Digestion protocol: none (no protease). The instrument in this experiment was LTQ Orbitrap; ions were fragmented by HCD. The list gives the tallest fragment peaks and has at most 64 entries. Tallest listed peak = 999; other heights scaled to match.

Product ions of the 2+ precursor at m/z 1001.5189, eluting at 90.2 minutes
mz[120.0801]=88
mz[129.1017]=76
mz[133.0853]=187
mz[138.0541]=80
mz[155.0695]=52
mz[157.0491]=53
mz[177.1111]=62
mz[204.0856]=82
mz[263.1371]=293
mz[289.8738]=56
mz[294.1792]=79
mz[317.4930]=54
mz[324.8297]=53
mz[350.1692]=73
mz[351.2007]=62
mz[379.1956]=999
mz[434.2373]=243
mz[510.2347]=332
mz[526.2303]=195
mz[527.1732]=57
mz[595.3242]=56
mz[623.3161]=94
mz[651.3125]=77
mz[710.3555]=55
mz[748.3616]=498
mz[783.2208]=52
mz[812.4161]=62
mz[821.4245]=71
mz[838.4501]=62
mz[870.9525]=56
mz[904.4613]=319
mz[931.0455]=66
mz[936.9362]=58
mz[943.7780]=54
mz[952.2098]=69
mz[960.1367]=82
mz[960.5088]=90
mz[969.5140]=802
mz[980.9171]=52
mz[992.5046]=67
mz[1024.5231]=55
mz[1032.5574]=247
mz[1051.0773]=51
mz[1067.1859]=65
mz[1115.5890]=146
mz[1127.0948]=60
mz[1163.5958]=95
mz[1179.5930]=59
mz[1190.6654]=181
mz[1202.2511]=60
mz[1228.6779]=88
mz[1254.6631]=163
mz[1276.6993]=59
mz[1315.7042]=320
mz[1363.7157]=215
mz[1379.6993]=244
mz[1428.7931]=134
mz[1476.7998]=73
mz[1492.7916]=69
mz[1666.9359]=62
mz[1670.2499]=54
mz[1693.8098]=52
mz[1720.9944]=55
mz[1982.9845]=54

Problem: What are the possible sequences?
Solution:
  (pyro)-QPLGMISLM(ox)KRPPGFSPF (85%)
  (pyro)-QPLGM(ox)ISLMKRPPGFSPF (15%)
The fragments leave the site open.

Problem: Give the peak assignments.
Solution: y2 = 263.1371, y3 = 350.1692, y6 = 651.3125, y7 = 748.3616, y8 = 904.4613, y9 = 1032.5574, y10 = 1179.5930, y12 = 1379.6993, y13 = 1492.7916, y14^2+ = 812.4161, b4 = 379.1956, b5 = 510.2347, b6 = 623.3161, b7 = 710.3555, b11 = 1254.6631, y10-CH4SO = 1115.5890, y11-CH4SO = 1228.6779, y12-CH4SO = 1315.7042, y13-CH4SO = 1428.7931, b11-CH4SO = 1190.6654, a3 = 294.1792, a4 = 351.2007, a6 = 595.3242, p-CH4SO^2+ = 969.5140, p-H2O^2+ = 992.5046, immonium F = 120.0801

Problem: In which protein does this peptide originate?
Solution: Kininogen-1 (KNG1, P01042), residues 371 to 388.